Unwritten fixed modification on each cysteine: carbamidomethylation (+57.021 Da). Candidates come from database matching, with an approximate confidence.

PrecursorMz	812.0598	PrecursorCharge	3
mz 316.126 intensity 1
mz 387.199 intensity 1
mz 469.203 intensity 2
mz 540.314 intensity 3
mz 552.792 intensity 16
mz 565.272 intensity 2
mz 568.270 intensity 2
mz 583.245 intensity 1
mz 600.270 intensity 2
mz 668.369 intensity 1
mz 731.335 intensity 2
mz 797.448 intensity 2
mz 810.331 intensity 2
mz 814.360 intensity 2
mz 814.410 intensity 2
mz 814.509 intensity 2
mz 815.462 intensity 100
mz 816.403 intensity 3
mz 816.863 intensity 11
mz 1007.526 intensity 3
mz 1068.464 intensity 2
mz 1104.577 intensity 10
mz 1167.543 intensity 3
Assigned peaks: 540.314 (y(5)); 668.369 (y(6)); 1007.526 (y(9)); 1104.577 (y(10)); 552.792 (y(10)²⁺); 316.126 (b(3)); 600.270 (b(6)); 1068.464 (b(10)); 1167.543 (b(11)); 469.203 (b(5)-NH3); 583.245 (b(6)-NH3); 565.272 (int PPQNQ); 568.270 (int PQDQV); 731.335 (int PQDQVY)
Suggested sequence: SNNVANPQDQVYPPQNQPPQAK, 0.90
Mods: none
Elemental formula: C104H160N32O36
Precursor mass error: -4.0 ppm
Matched intensity: 28%
Backbone bonds with an ion: 8 of 21
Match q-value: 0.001
Precursor neutral mass: 2433.158 Da
Order taken from the database: S1-N3, V4-N6, P7-Q10, P14-N16, P18-K22

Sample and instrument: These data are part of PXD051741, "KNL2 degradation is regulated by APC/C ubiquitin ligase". This sample is of Arabidopsis thaliana origin. Sample details: extract: IgG bead affinity purification, in-gel tryptic digest. Protein digestion was performed with trypsin. Run on maXis.